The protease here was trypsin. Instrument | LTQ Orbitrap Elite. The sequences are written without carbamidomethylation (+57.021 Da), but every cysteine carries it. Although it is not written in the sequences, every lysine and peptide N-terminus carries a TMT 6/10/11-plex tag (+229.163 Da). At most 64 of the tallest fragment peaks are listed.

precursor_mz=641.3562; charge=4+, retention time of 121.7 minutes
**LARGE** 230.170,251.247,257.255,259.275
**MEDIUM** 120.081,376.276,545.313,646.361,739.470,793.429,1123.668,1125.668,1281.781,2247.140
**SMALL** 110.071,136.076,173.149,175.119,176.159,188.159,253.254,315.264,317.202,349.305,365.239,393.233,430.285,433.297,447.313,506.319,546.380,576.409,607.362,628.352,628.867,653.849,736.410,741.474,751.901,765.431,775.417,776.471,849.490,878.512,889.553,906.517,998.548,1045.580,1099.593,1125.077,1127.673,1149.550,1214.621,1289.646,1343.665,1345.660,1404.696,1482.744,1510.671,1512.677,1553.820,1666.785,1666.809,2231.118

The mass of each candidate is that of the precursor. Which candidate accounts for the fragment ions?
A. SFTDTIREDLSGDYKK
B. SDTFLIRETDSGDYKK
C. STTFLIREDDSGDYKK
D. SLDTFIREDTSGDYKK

Choice D (SLDTFIREDTSGDYKK).

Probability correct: 0.99
Assigned peaks:
* 376.276 = y(1)
* 506.319 = y(4)++
* 628.867 = y(7)++
* 317.202 = b(1)
* 430.285 = b(2)
* 545.313 = b(3)
* 646.361 = b(4)
* 793.429 = b(5)
* 906.517 = b(6)
* 653.849 = b(9)++
* 1666.809 = b(13)
* 628.352 = b(4)-H2O
* 775.417 = b(5)-H2O
* 1045.580 = b(7)-NH3
* 1289.646 = b(9)-NH3
* 765.431 = a(5)
* 878.512 = a(6)
* 120.081 = F immonium
* 136.076 = Y immonium
* 230.170 = cleaved tag